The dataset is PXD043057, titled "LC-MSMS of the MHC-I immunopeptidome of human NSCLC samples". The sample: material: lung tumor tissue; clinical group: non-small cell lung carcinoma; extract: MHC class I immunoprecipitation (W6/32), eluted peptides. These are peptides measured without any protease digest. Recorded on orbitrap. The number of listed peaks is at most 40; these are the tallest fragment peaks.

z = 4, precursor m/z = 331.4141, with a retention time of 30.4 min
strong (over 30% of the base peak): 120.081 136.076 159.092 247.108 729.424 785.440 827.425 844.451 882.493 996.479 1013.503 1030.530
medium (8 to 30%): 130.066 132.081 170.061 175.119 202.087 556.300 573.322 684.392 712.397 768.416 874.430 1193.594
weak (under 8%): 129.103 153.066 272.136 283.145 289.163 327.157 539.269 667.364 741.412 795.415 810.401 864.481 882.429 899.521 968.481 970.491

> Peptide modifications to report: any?
No.

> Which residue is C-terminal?
Residue: arginine (R).

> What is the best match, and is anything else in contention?
EYWDRQRNR (99%)

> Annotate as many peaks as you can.
y7+ = 1030.530 | Imm-Y = 136.076 | y5+ = 729.424 | Imm-W = 159.092 | y6-NH3+ = 827.425 | y6+ = 844.451 | y7-NH3+ = 1013.503 | y8+ = 1193.594 | y1+ = 175.119 | y5-NH3+ = 712.397 | y4-NH3+ = 556.300 | y4+ = 573.322 | y2+ = 289.163 | y2-NH3+ = 272.136 | precursor-NH3++++ = 327.157

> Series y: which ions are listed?
y1, y2, y4, y5, y6, y7 and y8.

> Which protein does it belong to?
tRNA (34-2'-O)-methyltransferase regulator WDR6 (WDR6, Q9NNW5), residues 842 to 850.

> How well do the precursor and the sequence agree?
The m/z should be 331.4142 in theory, so the error is -0.2 ppm.

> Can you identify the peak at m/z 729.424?
What appears at m/z 729.424 is y5+, namely the last 5 residues (RQRNR), charge 1+.